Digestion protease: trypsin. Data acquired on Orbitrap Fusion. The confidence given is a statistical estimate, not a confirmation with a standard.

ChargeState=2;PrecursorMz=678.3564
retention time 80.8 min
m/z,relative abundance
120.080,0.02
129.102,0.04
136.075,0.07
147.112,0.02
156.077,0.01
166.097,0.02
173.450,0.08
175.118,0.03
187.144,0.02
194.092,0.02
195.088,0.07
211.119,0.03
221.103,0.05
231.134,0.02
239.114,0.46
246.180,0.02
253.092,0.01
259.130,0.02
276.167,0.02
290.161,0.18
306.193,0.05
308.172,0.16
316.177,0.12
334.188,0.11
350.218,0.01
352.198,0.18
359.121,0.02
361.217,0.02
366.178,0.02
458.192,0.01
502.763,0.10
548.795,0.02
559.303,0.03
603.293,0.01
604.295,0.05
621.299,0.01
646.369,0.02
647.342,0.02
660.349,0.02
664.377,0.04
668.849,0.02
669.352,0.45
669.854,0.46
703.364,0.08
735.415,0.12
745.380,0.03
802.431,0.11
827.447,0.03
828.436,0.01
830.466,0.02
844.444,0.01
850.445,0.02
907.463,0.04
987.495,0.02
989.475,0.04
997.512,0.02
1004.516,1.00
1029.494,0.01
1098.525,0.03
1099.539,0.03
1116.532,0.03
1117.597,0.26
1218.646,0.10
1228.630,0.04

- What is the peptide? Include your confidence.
  HTIPGDFNLVSR (prob. 0.99)

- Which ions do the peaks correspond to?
  imm. F (120.08) | y1 (175.12) | a2 (211.12) | b2-H2O (221.10) | b2 (239.11) | b3-H2O (334.19) | b3 (352.20) | y3 (361.22) | y9++ (502.76) | y10++ (559.30) | b6-H2O (603.29) | b6 (621.30) | parent-H2O++ (669.35) | parent-H2O++ isotope (669.85) | y6 (735.42) | y7 (850.45) | y8 (907.46) | y9-NH3 (987.50) | y9 (1004.52) | y10 (1117.60) | y11 (1218.65)